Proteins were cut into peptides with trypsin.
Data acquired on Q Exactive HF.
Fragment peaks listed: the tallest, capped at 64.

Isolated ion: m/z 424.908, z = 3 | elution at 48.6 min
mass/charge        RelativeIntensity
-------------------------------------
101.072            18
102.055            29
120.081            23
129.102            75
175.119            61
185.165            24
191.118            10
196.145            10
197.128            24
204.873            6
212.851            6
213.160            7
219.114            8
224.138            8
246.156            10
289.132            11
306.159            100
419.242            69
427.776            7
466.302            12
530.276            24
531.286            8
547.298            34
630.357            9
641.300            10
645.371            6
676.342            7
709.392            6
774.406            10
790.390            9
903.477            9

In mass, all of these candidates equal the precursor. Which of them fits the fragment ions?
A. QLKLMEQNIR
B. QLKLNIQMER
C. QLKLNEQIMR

The answer is C, QLKLNEQIMR.

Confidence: 99%
Ions assigned: a1 = 101.072 | Imm-E = 102.055 | y1 = 175.119 | b2-H2O = 224.138 | y2-NH3 = 289.132 | y2 = 306.159 | y3 = 419.242 | b4-NH3 = 466.302 | y4-NH3 = 530.276 | y4 = 547.298 | y5 = 676.342 | b6-NH3 = 709.392 | y6 = 790.390 | y7 = 903.477